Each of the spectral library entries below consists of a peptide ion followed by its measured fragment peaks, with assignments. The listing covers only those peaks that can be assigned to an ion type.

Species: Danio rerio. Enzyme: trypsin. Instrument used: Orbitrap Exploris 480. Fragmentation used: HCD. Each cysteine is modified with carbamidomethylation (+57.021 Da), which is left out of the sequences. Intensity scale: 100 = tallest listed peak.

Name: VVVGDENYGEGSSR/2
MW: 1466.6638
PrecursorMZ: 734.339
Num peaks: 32
129.102 3 int. VG-CO
136.075 1 immonium Y
157.096 3 int. VG
171.149 79 a(2)
173.055 2 int. GD
175.120 4 y(1)
199.144 77 b(2)
217.081 1 int. DE-CO
244.093 2 int. EN
245.076 2 int. DE
256.163 2 int. VVG
262.149 3 y(2)
272.124 8 int. VGD
298.213 4 b(3)
349.180 3 y(3)
355.232 1 b(4)
406.205 18 y(4)
535.249 8 y(5)
585.735 1 y(11)^2+
592.269 47 y(6)
626.267 4 y(12)-H2O^2+
626.752 3 y(12)-NH3^2+
635.271 7 y(12)^2+
755.332 25 y(7)
869.375 26 y(8)
980.406 5 y(9)-H2O
998.416 30 y(9)
1096.415 2 y(10)-NH3
1113.446 21 y(10)
1153.451 7 y(11)-NH3
1170.468 100 y(11)
1269.537 81 y(12)
How sure: 99%

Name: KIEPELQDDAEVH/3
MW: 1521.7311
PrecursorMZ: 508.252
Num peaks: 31
110.071 40 immonium H
156.077 100 y(1)
237.135 6 y(2)-H2O
255.146 38 y(2)
302.100 7 int. DDA
316.114 6 int. DAE
338.136 6 int. EPE-H2O
340.189 17 int. IEP
353.221 12 b(3)-H2O
356.147 5 int. EPE
371.230 38 b(3)
384.187 12 y(3)
398.168 7 y(7)-H2O^2+
431.142 16 int. DDAE
455.227 23 y(4)
469.233 6 int. IEPE
569.330 7 a(5)
570.253 23 y(5)
579.315 6 b(5)-H2O
583.275 4 int. PELQD
597.325 99 b(5)
667.268 4 y(6)-H2O
682.413 11 a(6)
685.276 48 y(6)
692.403 5 b(6)-H2O
693.391 6 b(6)-NH3
710.409 35 b(6)
795.326 4 y(7)-H2O
796.313 32 y(7)-NH3
813.335 9 y(7)
926.418 5 y(8)
How sure: 99%

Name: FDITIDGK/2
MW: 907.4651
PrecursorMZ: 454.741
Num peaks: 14
120.081 100 immonium F
129.102 15 y(1)-H2O
130.087 5 y(1)-NH3
147.113 8 y(1)
204.135 12 y(2)
235.109 10 a(2)
263.104 9 b(2)
267.149 5 y(5)^2+
319.160 13 y(3)
330.168 7 int. DIT
432.247 6 y(4)
533.296 16 y(5)
646.376 11 y(6)
761.411 8 y(7)
How sure: 99%

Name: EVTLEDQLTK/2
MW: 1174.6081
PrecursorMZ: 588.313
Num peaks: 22
129.102 19 y(1)-H2O
130.086 7 y(1)-NH3
147.113 14 y(1)
201.124 100 a(2)
211.109 13 b(2)-H2O
229.118 18 b(2)
248.161 21 y(2)
312.158 25 b(3)-H2O
357.175 5 int. DQL
361.247 8 y(3)
373.138 7 int. EDQ
423.732 7 y(7)^2+
425.238 5 b(4)-H2O
458.223 5 int. DQLT
472.277 6 y(4)-NH3
486.219 8 int. LEDQ
489.304 11 y(4)
604.330 34 y(5)
715.367 18 y(6)-H2O
733.373 88 y(6)
846.462 34 y(7)
947.504 67 y(8)
How sure: 99%

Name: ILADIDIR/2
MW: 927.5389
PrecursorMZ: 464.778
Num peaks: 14
158.094 3 y(1)-NH3
175.120 11 y(1)
199.181 73 a(2)
227.177 24 b(2)
271.178 6 y(2)-NH3
288.204 73 y(2)
300.157 4 int. LAD
386.205 4 y(3)-NH3
403.229 4 y(3)
415.186 4 int. ADID
516.316 22 y(4)
631.341 20 y(5)
702.378 100 y(6)
815.462 31 y(7)
How sure: 99%